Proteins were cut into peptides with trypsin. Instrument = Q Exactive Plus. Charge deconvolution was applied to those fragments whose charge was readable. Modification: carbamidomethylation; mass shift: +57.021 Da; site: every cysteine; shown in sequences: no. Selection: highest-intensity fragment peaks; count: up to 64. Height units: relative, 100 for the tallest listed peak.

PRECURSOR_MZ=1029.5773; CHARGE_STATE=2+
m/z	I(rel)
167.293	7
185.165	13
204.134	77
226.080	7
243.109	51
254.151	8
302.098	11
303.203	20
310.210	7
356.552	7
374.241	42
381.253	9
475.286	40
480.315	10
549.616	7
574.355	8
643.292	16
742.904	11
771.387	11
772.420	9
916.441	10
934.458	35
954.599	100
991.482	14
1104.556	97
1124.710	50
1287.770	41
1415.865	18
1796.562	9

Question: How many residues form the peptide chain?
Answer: Residue count: 20.

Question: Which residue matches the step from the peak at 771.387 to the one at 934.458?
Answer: The two peaks differ by 163.071; this matches tyrosine (Y), residue mass 163.063.

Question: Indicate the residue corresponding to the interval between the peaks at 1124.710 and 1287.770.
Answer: It works out to 163.060, which fits tyrosine (Y) (residue mass 163.063).

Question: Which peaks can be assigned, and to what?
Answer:
204.134 y2
303.203 y3
374.241 y4
475.286 y5
574.355 y6
954.599 y10
1124.710 y12
1287.770 y13
1415.865 y14
643.292 b6
771.387 b7
934.458 b8
991.482 b9
1104.556 b10
742.904 b14++
916.441 b8-H2O
185.165 a2
302.098 int DEG
310.210 int IPV
381.253 int PVLA
480.315 int PVLAV

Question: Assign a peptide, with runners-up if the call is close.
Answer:
#1 LVDEGEKYGIPVLAVTAVGK | very strong

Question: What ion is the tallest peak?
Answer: Ion: y10. m/z: 954.599. Corresponds to the last 10 residues (PVLAVTAVGK), charge 1+.